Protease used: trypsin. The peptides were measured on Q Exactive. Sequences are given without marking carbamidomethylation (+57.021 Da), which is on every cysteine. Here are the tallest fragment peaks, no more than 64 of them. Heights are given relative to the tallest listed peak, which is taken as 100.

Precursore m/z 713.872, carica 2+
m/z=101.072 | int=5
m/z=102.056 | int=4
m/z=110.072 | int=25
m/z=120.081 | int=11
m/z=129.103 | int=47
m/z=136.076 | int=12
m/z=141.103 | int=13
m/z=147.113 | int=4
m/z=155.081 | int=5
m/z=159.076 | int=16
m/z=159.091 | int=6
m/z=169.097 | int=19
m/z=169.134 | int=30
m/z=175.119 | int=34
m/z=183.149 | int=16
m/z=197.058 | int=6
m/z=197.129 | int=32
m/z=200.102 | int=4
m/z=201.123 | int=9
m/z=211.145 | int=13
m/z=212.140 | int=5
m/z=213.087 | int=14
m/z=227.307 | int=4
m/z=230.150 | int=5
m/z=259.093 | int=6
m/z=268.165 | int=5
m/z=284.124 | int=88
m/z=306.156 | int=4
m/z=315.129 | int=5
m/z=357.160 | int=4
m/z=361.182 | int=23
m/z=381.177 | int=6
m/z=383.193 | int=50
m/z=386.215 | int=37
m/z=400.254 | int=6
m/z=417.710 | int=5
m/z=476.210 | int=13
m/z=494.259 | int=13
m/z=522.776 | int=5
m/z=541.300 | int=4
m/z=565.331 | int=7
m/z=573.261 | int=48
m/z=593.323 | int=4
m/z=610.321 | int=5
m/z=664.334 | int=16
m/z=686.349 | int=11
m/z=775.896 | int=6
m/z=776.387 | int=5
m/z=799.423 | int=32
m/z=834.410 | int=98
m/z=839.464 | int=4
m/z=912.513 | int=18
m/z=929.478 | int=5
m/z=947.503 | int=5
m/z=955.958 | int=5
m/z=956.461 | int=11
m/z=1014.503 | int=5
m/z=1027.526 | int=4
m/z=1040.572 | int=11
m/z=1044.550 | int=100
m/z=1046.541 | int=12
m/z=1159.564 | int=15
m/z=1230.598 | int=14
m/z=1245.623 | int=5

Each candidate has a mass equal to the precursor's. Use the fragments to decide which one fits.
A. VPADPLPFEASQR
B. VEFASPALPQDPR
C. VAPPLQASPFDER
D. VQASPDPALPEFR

It is A, VPADPLPFEASQR.

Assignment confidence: very high, 99%
Fragment assignments: {"y1": 175.119, "y7": 834.410, "y7++": 417.710, "y8": 947.503, "y9": 1044.550, "y9++": 522.776, "y10": 1159.564, "y11": 1230.598, "y12++": 664.334, "b2": 197.129, "b3": 268.165, "b4": 383.193, "b6": 593.323, "y5-NH3": 573.261, "y8-H2O": 929.478, "y9-NH3": 1027.526, "a2": 169.134, "a6": 565.331, "internal-PA-CO": 141.103, "internal-AS": 159.076, "internal-PA": 169.097, "internal-PL-CO": 183.149, "internal-PL": 211.145, "internal-DP": 213.087, "internal-PAD": 284.124, "internal-PADP": 381.177, "internal-PADPL": 494.259, "imm. Q": 101.072, "imm. E": 102.056, "imm. F": 120.081}